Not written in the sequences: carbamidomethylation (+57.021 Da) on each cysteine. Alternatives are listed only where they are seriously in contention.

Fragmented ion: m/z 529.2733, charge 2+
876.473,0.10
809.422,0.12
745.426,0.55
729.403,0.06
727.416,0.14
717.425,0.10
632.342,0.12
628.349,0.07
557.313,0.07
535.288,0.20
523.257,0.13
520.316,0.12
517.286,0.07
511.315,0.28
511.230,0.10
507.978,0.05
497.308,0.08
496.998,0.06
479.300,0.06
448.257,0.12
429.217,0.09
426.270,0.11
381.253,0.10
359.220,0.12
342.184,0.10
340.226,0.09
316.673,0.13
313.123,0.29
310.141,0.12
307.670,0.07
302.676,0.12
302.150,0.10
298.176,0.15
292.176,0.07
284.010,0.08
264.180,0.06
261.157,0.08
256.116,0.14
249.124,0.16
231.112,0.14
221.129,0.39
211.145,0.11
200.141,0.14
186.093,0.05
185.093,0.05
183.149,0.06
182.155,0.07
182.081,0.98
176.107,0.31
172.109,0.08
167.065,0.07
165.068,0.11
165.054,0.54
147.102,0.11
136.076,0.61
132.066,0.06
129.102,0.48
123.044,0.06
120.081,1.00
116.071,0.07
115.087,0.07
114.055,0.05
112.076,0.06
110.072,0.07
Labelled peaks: 182.081 [y1 +Y] | 313.123 [y2 +M] | 523.257 [y4 +PL] | 809.422 [y7 +AKS] | 249.124 [b2 +FT] | 448.257 [b4 +AK] | 535.288 [b5 +S] | 632.342 [b6 +P] | 316.673 [b6++] | 745.426 [b7 +L] | 876.473 [b8 +M] | 231.112 [b2-H2O] | 302.150 [b3-H2O] | 307.670 [b6-H2O++] | 727.416 [b7-H2O] | 221.129 [a2] | 717.425 [a7] | 183.149 [PL-CO internal] | 185.093 [SP internal] | 200.141 [AK internal] | 211.145 [PL internal] | 298.176 [SPL internal] | 342.184 [PLM internal] | 426.270 [KSPL internal] | 429.217 [SPLM internal] | 120.081 [imm F] | 136.076 [imm Y]
Best match: FTAKSPLMY, probability 99%
PTMs: none
Calculated mass: 1056.5314 Da
Mass error: +0.6 ppm
Explained intensity: 59%
Backbone bonds with an ion: 6 of 8
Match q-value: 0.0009
Species: Homo sapiens
Neutral mass: 1056.532 Da
Order taken from the database: F1-T2, A3-K4

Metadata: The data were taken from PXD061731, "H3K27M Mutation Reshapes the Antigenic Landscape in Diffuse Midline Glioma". The material is from Homo sapiens. Note that the peptides were measured with no protease digestion. The instrument in this experiment was Orbitrap Exploris 480; ions were fragmented by HCD.